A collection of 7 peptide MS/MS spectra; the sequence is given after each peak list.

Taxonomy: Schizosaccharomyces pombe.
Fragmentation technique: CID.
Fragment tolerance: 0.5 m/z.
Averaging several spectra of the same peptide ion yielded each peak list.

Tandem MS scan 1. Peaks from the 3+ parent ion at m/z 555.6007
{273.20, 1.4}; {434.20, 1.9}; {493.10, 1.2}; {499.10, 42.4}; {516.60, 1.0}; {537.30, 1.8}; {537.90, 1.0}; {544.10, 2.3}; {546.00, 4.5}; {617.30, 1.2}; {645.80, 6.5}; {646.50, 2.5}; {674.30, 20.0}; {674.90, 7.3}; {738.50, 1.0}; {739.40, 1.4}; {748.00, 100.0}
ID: GIFGGNSGNAPSSEDKK (0.90)
Elemental formula: C69H109N21O27
Residues whose order the peaks leave open: G1-I2, G5-K17
Assignments: y13^2+ at 645.80 | y14^2+ at 674.30 | y15^2+ at 748.00 | y15^3+ at 499.10

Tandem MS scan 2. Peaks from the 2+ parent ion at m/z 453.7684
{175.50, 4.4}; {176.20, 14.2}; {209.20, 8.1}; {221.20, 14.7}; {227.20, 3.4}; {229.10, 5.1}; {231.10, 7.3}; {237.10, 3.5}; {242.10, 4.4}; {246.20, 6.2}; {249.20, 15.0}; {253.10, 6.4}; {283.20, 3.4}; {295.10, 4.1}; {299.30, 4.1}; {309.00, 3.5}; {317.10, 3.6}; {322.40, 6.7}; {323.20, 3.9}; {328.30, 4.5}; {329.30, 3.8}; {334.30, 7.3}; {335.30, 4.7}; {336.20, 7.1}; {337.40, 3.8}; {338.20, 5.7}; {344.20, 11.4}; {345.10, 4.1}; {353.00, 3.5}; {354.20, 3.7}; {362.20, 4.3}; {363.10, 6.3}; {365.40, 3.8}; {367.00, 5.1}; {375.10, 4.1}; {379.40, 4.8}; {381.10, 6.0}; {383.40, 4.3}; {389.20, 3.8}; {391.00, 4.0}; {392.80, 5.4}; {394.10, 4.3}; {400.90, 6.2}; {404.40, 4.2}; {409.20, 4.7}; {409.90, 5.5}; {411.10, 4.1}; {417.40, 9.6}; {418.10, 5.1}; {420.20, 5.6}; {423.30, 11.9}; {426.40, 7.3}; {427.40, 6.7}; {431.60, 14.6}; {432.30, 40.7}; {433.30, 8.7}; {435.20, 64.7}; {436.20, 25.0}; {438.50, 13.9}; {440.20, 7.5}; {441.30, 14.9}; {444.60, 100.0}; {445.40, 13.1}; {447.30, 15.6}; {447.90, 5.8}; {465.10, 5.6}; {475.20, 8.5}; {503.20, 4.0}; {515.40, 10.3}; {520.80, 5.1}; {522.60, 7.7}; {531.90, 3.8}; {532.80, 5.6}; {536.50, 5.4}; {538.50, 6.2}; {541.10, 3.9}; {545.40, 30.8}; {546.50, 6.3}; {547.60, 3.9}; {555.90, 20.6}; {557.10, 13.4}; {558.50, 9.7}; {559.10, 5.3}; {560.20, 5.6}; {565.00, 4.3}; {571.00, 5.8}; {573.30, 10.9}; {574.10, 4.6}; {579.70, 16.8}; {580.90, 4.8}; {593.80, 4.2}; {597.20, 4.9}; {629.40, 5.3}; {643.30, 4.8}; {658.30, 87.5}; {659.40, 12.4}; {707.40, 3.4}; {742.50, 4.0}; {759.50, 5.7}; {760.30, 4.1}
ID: FTLLGEVK (0.99)
Elemental formula: C43H71N9O12
Residues whose order the peaks leave open: G5-E6, V7-K8
Assignments: y2 at 246.20 | y4 at 432.30 | y5 at 545.40 | y6 at 658.30 | y7 at 759.50 | b2 at 249.20 | b3 at 362.20 | b4 at 475.20 | b3-H2O at 344.20 | a2 at 221.20 | a3 at 334.30 | precursor-H2O^2+ at 444.60 | y4 isotope at 433.30 | y5 isotope at 546.50 | y6 isotope at 659.40

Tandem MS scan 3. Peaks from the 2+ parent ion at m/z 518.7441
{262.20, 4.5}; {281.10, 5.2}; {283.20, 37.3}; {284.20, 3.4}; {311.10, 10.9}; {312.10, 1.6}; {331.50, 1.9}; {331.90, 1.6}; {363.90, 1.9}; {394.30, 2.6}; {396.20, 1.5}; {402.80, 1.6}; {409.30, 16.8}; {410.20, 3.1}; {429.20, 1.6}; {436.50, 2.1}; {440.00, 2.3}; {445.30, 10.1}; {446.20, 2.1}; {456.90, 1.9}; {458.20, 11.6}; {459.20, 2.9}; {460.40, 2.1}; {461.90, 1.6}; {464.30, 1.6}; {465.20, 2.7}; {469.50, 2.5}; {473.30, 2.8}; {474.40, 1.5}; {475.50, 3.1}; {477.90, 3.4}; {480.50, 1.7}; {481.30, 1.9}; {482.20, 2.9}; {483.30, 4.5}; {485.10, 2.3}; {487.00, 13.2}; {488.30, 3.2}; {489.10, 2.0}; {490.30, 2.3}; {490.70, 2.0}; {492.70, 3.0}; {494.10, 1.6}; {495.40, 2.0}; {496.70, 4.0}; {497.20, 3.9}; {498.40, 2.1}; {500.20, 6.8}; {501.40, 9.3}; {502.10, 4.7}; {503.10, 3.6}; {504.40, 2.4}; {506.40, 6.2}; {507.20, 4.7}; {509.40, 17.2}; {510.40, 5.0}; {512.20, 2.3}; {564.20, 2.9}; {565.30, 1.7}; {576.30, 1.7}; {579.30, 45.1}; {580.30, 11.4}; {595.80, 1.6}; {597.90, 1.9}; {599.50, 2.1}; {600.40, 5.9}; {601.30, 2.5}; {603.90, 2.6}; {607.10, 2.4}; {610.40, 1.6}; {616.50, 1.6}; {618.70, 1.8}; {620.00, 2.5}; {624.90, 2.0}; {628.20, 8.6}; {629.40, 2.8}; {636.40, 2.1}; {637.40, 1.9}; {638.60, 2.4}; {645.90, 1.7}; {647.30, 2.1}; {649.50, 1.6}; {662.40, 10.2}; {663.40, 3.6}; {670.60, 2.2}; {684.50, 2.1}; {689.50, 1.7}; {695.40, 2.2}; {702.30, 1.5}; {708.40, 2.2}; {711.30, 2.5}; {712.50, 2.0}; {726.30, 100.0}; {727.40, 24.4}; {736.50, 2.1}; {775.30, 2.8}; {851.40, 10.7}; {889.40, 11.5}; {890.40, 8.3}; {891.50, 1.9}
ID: FYM(+15.99)GIFDK (0.99)
Elemental formula: C50H69N9O13S
Residues whose order the peaks leave open: G4-I5
Assignments: y2 at 262.20 | y3 at 409.30 | y5 at 579.30 | y6 at 726.30 | y7 at 889.40 | y7^2+ at 445.30 | b2 at 311.10 | b3 at 458.20 | b5 at 628.20 | b6 at 775.30 | b7 at 890.40 | y6-H2O at 708.40 | b4-H2O at 497.20 | a2 at 283.20 | y3 isotope at 410.20 | b3 isotope at 459.20 | y5 isotope at 580.30 | y6 isotope at 727.40 | b7 isotope at 891.50

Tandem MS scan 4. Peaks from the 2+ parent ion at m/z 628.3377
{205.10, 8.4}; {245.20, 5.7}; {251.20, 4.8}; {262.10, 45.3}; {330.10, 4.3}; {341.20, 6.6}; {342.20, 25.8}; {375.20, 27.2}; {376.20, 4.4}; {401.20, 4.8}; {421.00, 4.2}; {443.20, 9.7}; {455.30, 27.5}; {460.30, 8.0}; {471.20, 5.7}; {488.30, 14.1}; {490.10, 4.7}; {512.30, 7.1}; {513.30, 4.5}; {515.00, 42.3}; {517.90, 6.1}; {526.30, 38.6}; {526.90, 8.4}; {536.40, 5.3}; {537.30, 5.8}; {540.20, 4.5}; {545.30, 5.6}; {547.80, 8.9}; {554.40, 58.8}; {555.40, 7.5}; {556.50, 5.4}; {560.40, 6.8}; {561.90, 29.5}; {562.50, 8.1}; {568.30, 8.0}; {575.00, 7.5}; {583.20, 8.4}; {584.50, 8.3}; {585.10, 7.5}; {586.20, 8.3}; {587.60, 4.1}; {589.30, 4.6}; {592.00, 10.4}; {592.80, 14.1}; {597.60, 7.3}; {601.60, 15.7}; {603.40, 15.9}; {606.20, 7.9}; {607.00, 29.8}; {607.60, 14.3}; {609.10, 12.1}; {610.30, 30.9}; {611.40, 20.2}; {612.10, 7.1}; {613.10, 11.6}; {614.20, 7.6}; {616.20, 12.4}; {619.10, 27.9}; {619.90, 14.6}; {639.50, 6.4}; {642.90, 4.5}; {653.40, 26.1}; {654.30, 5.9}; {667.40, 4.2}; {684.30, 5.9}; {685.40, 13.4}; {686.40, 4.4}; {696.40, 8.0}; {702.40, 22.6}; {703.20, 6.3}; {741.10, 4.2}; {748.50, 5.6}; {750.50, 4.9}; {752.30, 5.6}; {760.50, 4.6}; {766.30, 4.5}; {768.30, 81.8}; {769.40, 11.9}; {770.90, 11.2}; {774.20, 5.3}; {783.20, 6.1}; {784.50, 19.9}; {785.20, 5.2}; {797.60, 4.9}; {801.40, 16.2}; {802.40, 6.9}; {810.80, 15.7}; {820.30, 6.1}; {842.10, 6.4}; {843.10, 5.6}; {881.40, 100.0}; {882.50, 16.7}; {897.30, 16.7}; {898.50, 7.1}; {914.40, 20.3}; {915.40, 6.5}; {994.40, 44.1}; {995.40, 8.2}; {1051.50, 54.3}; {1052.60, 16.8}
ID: FNILDVVLHAD (0.99)
Elemental formula: C58H90N14O17
Residues whose order the peaks leave open: F1-N2, A10-D11
Assignments: y2 at 205.10 | y3 at 342.20 | y4 at 455.30 | y5 at 554.40 | y6 at 653.40 | y7 at 768.30 | y8 at 881.40 | y9 at 994.40 | b2 at 262.10 | b3 at 375.20 | b4 at 488.30 | b5 at 603.40 | b6 at 702.40 | b7 at 801.40 | b8 at 914.40 | b9 at 1051.50 | b9^2+ at 526.30 | b2-NH3 at 245.20 | b4-NH3 at 471.20 | b5-NH3 at 586.20 | b6-H2O at 684.30 | b6-NH3 at 685.40 | b7-NH3 at 784.50 | a4 at 460.30 | b3 isotope at 376.20 | y5 isotope at 555.40 | y6 isotope at 654.30 | b6-NH3 isotope at 686.40 | y7 isotope at 769.40 | b7 isotope at 802.40 | y8 isotope at 882.50 | b8 isotope at 915.40 | y9 isotope at 995.40 | b9 isotope at 1052.60

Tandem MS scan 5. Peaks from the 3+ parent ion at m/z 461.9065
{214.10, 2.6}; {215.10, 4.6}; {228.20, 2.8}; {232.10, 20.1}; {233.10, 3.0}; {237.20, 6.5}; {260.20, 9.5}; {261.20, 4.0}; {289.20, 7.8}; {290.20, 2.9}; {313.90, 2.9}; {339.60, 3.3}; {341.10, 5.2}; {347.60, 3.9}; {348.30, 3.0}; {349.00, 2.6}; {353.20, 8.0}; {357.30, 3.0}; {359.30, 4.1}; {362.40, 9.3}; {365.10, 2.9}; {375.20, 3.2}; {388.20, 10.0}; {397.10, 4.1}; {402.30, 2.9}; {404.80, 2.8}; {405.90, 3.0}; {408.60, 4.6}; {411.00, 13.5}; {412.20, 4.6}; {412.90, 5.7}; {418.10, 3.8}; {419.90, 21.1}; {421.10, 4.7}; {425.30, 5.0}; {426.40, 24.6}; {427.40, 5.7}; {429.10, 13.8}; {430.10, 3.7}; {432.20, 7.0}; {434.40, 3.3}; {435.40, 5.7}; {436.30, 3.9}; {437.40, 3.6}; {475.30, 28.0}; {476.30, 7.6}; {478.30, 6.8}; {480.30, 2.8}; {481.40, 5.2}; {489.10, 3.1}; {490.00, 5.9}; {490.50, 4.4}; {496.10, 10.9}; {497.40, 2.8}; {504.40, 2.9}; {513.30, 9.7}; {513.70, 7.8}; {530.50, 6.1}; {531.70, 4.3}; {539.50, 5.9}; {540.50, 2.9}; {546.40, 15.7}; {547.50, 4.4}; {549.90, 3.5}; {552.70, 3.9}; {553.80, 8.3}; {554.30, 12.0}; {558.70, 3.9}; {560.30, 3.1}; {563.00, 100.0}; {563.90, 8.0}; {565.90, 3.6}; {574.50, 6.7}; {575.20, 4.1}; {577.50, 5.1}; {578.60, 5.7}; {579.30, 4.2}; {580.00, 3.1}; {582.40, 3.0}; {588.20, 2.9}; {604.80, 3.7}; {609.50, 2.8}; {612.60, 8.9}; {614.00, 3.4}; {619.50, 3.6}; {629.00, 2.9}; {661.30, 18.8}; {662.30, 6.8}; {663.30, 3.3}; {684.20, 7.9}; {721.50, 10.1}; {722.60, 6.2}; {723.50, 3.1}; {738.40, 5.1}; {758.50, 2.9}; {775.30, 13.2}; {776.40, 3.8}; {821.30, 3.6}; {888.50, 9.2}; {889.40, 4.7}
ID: C(+57.02)VVHLNDASVAAK (0.99)
Elemental formula: C58H98N18O19S
Residues whose order the peaks leave open: S9-V10, A11-K13
Assignments: y3 at 289.20 | y5 at 475.30 | y6 at 546.40 | y7 at 661.30 | y8 at 775.30 | y9 at 888.50 | y10^2+ at 513.30 | y11^2+ at 563.00 | y12^2+ at 612.60 | b2 at 260.20 | b4 at 496.10 | b6^2+ at 362.40 | b7^2+ at 419.90 | y11-H2O^2+ at 553.80 | a2 at 232.10 | y4 or y8^2+ at 388.20 | y5 isotope at 476.30 | y6 isotope at 547.50 | y7 isotope at 662.30 | y8 isotope at 776.40 | y9 isotope at 889.40

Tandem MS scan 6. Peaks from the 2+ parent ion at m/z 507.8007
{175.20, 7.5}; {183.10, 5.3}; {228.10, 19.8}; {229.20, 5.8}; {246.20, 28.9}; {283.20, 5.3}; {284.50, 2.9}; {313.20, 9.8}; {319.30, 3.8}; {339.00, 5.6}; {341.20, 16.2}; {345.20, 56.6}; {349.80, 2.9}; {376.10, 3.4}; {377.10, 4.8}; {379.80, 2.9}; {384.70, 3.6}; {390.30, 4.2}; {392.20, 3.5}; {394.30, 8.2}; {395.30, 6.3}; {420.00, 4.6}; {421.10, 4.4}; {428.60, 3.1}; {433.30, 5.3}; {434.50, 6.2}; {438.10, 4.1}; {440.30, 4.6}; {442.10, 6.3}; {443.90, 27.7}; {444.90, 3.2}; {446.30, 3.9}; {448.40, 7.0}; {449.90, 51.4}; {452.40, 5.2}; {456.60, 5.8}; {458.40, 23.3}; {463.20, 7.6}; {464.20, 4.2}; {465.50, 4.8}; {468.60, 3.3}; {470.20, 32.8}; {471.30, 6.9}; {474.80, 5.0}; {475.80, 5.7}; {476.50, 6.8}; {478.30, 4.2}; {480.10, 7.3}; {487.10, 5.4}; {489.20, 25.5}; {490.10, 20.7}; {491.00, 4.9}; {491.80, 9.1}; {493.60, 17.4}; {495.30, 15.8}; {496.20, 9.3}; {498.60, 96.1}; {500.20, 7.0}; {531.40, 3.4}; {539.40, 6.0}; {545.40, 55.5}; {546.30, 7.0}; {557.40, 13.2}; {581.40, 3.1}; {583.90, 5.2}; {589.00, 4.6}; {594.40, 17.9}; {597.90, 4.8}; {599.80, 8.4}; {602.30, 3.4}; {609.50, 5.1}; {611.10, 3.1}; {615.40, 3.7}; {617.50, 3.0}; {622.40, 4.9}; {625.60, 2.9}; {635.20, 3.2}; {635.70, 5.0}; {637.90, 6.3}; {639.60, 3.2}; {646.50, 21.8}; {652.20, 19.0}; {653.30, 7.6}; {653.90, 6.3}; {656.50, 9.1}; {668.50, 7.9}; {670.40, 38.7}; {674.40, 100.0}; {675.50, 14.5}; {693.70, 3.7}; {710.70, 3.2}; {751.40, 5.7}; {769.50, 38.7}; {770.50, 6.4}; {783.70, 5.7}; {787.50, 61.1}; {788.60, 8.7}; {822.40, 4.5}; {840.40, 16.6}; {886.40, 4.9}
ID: GAVIESLVAR (0.99)
Elemental formula: C44H79N13O14
Residues whose order the peaks leave open: G1-A2
Assignments: y1 at 175.20 | y2 at 246.20 | y3 at 345.20 | y4 at 458.40 | y5 at 545.40 | y6 at 674.40 | y7 at 787.50 | y7^2+ at 394.30 | y8^2+ at 443.90 | b3 at 228.10 | b4 at 341.20 | b5 at 470.20 | b6 at 557.40 | b7 at 670.40 | b8 at 769.50 | b9 at 840.40 | y4-H2O at 440.30 | b6-H2O at 539.40 | a4 at 313.20 | precursor-H2O^2+ at 498.60 | b5 isotope at 471.30 | y5 isotope at 546.30 | y6 isotope at 675.50 | y7 isotope at 788.60

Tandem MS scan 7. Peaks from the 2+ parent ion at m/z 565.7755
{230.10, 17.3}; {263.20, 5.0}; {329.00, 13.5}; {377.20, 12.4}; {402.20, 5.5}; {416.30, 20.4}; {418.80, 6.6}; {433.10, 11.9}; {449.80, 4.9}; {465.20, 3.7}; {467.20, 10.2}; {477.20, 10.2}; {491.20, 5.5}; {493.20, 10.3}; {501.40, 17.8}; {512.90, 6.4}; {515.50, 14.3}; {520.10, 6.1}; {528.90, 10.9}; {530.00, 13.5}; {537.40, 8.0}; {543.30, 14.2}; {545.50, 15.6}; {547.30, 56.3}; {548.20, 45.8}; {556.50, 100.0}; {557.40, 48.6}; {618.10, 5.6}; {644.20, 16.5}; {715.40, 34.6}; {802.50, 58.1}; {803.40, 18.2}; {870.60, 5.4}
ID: DNVSPQLSDR (0.99)
Elemental formula: C45H75N15O19
Residues whose order the peaks leave open: D1-N2, P5-L7, S8-R10
Assignments: y3 at 377.20 | y6 at 715.40 | y7 at 802.50 | b2 at 230.10 | b3 at 329.00 | b4 at 416.30 | precursor-H2O^2+ at 556.50 | y7 isotope at 803.40